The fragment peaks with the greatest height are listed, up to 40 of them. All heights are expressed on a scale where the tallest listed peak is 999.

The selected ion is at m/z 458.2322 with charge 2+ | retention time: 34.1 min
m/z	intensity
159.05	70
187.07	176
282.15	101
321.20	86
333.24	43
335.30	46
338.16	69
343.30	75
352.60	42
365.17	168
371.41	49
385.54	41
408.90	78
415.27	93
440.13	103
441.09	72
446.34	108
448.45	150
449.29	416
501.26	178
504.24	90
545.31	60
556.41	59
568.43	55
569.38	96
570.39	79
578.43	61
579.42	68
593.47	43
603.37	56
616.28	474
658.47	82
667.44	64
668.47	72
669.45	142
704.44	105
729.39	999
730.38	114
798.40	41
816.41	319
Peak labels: 159.05 [a2] | 187.07 [b2] | 282.15 [b3-H2O] | 321.20 [y2-NH3] | 338.16 [y2] | 365.17 [y5^2+] | 408.90 [y6^2+] | 415.27 [b4] | 449.29 [precursor-H2O^2+] | 501.26 [y3] | 578.43 [b5] | 616.28 [y4] | 729.39 [y5] | 730.38 [y5 13C] | 798.40 [y6-H2O] | 816.41 [y6]
Candidate peptides:
1. VSLDYYR (0.99)
Modifications: none
Intensity explained: 66%

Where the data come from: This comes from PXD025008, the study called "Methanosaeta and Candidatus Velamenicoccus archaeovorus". Recorded for this sample: run type: fraction series; organism: Methanosaeta and Candidatus Velamenicoccus archaeovorus (enrichment culture); material: cells; medium: methanogenic medium with limonene as carbon source; extract: 10 000 S pellet (10kS cells); fraction: gel slice 04. Digested with trypsin. The instrument was LTQ Orbitrap Velos, and the fragmentation method was CID. MS2 resolution: low (0.5 m/z tolerance).